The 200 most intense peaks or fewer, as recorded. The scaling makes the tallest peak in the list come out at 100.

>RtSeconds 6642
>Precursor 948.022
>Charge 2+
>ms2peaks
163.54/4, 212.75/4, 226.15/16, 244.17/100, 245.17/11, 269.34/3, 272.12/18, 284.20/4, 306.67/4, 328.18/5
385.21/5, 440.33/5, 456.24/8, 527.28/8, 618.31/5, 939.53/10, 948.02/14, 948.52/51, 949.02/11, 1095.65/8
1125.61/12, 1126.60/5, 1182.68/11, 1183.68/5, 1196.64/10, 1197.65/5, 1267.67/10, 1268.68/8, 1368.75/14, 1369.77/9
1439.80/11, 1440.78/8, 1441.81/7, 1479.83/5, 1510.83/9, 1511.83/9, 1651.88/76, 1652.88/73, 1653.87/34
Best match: GDVLAAWSGIRPLVTDPK
How sure: 0.90
Elemental formula: C86H139N23O25 | Share of listed intensity explained: 72% | Bond coverage: 7 of 17 | Protein's organism: Homo sapiens | Neutral mass: 1894.029 Da | Order not fixed by the main ion series: G1-V3, G9-D16, P17-K18
Labelled peaks: 226.15 -> y2-18 | 244.17 -> y2 | 245.17 -> y2+i | 272.12 -> b3 | 284.20 -> int VLA | 328.18 -> int DVL | 385.21 -> b4 | 456.24 -> b5 | 527.28 -> b6 | 948.02 -> prec^2 | 1095.65 -> y10 | 1182.68 -> y11 | 1183.68 -> y11+i | 1368.75 -> y12 | 1439.80 -> y13 | 1510.83 -> y14 | 1511.83 -> y14+i | 1651.88 -> b16 | 1652.88 -> b16+i | 1653.87 -> b16+2i

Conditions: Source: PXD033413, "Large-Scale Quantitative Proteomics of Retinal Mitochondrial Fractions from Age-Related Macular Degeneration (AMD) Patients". The sample originates from Homo sapiens. Sample details: material: retinal pigment epithelium, organelle-enriched fraction; clinical group: early AMD (Minnesota Grading System stage 2). Proteins were cut into peptides with trypsin. The mass spectrometer used for acquisition was Orbitrap Fusion Lumos.